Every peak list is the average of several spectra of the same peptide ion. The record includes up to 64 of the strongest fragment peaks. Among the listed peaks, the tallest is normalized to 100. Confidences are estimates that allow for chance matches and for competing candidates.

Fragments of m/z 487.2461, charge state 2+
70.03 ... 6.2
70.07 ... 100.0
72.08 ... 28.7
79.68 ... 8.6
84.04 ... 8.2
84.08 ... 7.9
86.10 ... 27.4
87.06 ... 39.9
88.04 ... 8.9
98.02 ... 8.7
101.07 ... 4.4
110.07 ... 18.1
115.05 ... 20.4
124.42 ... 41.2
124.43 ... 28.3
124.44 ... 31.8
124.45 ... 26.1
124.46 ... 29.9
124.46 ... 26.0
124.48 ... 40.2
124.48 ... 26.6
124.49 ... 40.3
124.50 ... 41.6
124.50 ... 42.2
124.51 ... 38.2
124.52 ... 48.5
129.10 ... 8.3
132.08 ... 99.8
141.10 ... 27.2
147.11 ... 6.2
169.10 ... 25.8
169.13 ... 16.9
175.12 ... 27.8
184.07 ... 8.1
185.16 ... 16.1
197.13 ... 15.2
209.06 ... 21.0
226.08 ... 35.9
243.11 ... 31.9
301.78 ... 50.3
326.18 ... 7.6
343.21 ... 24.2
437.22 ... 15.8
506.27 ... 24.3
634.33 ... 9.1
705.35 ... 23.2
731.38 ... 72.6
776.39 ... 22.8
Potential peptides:
- NQPQYPAR, probability 99%
Modifications: none
Elemental formula: C42H64N14O13
Monoisotopic mass: 972.4777 Da
Bonds covered: 5 of 7
Organism: Escherichia coli
Order not shown by the fragments: N1-Q2, P6-A7
Fragment assignments:
70.03 ... 6.2 <none>
70.07 ... 100.0 <imm. P>
72.08 ... 28.7 <none>
79.68 ... 8.6 <none>
84.04 ... 8.2 <imm. Q-NH3>
84.08 ... 7.9 <none>
86.10 ... 27.4 <none>
87.06 ... 39.9 <a1>
88.04 ... 8.9 <none>
98.02 ... 8.7 <none>
101.07 ... 4.4 <imm. Q>
110.07 ... 18.1 <none>
115.05 ... 20.4 <none>
124.42 ... 41.2 <none>
124.43 ... 28.3 <none>
124.44 ... 31.8 <none>
124.45 ... 26.1 <none>
124.46 ... 29.9 <none>
124.46 ... 26.0 <none>
124.48 ... 40.2 <none>
124.48 ... 26.6 <none>
124.49 ... 40.3 <none>
124.50 ... 41.6 <none>
124.50 ... 42.2 <none>
124.51 ... 38.2 <none>
124.52 ... 48.5 <none>
129.10 ... 8.3 <none>
132.08 ... 99.8 <none>
141.10 ... 27.2 <none>
147.11 ... 6.2 <none>
169.10 ... 25.8 <none>
169.13 ... 16.9 <none>
175.12 ... 27.8 <y1>
184.07 ... 8.1 <none>
185.16 ... 16.1 <none>
197.13 ... 15.2 <none>
209.06 ... 21.0 <none>
226.08 ... 35.9 <b2-NH3>
243.11 ... 31.9 <b2>
301.78 ... 50.3 <none>
326.18 ... 7.6 <y3-NH3>
343.21 ... 24.2 <y3>
437.22 ... 15.8 <none>
506.27 ... 24.3 <y4>
634.33 ... 9.1 <y5>
705.35 ... 23.2 <none>
731.38 ... 72.6 <y6>
776.39 ... 22.8 <none>

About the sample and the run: Sample species: Escherichia coli. Precursor fragmentation: HCD.